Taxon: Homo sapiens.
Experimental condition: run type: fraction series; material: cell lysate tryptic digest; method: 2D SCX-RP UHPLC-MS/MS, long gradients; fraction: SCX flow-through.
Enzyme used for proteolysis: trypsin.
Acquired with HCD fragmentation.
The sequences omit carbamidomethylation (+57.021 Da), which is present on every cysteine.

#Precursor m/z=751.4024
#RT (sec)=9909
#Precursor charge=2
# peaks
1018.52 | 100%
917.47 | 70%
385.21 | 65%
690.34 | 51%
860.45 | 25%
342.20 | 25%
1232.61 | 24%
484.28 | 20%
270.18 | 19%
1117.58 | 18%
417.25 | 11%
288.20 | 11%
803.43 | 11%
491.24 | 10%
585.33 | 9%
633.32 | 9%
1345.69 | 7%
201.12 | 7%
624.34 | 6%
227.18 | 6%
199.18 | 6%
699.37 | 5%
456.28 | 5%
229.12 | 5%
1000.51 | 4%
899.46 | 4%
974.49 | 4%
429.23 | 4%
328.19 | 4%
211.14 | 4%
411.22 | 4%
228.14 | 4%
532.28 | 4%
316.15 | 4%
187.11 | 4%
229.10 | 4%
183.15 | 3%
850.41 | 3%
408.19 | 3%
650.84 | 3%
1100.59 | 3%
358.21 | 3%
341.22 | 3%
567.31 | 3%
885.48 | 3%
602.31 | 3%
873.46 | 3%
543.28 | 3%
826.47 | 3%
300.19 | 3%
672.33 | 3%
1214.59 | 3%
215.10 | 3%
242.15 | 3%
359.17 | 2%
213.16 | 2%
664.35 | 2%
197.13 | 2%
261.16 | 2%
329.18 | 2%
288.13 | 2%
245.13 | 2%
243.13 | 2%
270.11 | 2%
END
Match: (+43.01)-LLDVTGGLGTDELR
Match probability: 99%
Alternative assignments: none
PTMs: carbamylation on the N-terminus | Measured neutral mass: 1500.790 Da | Order not shown by the fragments: L13-R14
Fragment annotation:
187.11: DV-CO internal
201.12: VT internal
215.10: DV internal
228.14: GGL internal
229.12: LD internal
243.13: EL internal
270.18: b2
288.20: y2
316.15: DVT internal
328.19: LDV internal
329.18: TGGL internal
385.21: b3
417.25: y3
429.23: LDVT internal
456.28: a4
484.28: b4
532.28: y4
567.31: b5-H2O
585.33: b5
624.34: b6-H2O
633.32: y5
664.35: y13-H2O++
672.33: y6-H2O
690.34: y6
699.37: b7
803.43: y7
860.45: y8
899.46: y9-H2O
917.47: y9
1000.51: y10-H2O
1018.52: y10
1117.58: y11
1214.59: b12
1232.61: y12
1345.69: y13